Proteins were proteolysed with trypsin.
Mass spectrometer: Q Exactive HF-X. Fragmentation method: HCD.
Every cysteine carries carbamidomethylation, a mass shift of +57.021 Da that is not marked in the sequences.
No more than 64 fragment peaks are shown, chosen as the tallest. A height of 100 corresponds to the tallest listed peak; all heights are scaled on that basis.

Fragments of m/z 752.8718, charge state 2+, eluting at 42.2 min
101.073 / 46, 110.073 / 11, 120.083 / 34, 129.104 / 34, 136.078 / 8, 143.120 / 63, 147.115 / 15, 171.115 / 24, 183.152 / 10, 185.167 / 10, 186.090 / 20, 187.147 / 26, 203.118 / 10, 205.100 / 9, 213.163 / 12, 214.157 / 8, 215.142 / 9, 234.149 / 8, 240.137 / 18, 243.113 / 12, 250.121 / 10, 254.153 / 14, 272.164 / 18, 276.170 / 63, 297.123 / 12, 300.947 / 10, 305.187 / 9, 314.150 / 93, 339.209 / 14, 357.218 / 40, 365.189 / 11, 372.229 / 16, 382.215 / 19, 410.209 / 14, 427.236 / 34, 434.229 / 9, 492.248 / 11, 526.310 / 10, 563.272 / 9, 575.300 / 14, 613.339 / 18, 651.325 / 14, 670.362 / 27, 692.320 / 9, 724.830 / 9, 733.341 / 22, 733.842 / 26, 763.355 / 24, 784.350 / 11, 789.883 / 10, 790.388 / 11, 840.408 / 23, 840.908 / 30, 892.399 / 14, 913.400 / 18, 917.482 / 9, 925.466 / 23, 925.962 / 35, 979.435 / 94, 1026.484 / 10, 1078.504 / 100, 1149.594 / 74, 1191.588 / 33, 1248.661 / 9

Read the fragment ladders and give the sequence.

The uncharged mass of the precursor at m/z 752.8718 (2+) is 1503.729 Da.

In the y series, reading runs from the C-terminus and begins at water plus a proton (19.018):
y1 147.115: +128.097 = K
y2 234.149: +87.034 = S
y3 305.187: +71.038 = A
y4 434.229: +129.042 = E
y5 563.272: +129.043 = E
y6 692.320: +129.048 = E
y7 763.355: +71.035 = A
y8 892.399: +129.044 = E
y9 979.435: +87.036 = S
y10 1078.504: +99.069 = V
y11 1191.588: +113.084 = L/I
From: last y ion; to: whole peptide (MH+); difference: 313.15 = an unread stretch

With a proton (1.007) as the starting point, the b ladder from the N-terminus reads:
b2 186.090: +185.083 = perhaps A + N, or G + Q (order unknown)
b3 314.150: +128.060 = Q
b4 427.236: +113.086 = L/I
b5 526.310: +99.074 = V
b6 613.339: +87.029 = S

Partial sequence: [185.083]QLVSEAEEEASK. L = Leu or Ile.

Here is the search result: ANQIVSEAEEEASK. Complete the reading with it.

185.083 Da is AN, whose residues add up to 185.080.
The peptide's calculated mass is 1503.705 Da.

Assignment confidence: confident, 99%
Peak labels: y10 1078.504; y9 979.435; b3 314.150; imm(Q) 101.073; b4 427.236; y1-H2O 129.104; y11 1191.588; y7 763.355; b2 186.090; b6 613.339; y1 147.115; y12-H2O++ 651.325; b4-NH3 410.209; y8 892.399; b3-NH3 297.123; b5 526.310; y4 434.229; y3 305.187; y6 692.320; y5 563.272; y2 234.149